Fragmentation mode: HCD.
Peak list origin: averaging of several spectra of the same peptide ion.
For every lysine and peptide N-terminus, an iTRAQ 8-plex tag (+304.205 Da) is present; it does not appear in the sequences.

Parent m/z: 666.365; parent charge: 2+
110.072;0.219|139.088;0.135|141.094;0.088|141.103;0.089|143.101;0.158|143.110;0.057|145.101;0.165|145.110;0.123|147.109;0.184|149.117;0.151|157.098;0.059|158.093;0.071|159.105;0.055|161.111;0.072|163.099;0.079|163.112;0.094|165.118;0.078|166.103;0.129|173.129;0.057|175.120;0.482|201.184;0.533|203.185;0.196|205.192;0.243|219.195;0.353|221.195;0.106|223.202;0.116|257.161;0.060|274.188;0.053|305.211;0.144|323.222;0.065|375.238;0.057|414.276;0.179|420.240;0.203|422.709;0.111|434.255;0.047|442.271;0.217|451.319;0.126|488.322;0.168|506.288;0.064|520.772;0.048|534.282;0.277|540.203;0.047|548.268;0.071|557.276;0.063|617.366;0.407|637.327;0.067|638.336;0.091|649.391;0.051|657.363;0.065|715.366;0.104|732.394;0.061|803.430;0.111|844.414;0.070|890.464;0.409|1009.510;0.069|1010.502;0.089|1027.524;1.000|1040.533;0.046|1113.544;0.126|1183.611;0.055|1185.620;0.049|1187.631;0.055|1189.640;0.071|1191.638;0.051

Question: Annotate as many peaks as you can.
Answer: 175.120 = y1 +R; 274.188 = y2 +V; 375.238 = y3 +T; 488.322 = y4 +I; 617.366 = y5 +E; 732.394 = y6 +D; 803.430 = y7 +A; 890.464 = y8 +S; 442.271 = b1 +H; 715.366 = b4 +SAD; 844.414 = b5 +E; 422.709 = b5^2; 158.093 = y1-NH3; 257.161 = y2-NH3; 1040.533 = b7-H2O; 520.772 = b7-H2O^2; 414.276 = a1; 657.363 = p-H2O^2; 110.072 = immonium H; 305.211 = intact tag

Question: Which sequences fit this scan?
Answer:
  HSADEITVR 0.99

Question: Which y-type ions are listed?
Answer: y1, y2, y3, y4, y5, y6, y7 and y8.

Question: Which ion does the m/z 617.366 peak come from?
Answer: The ion y5 gives the peak at m/z 617.366; it corresponds to the last 5 residues (EITVR), charge 1+.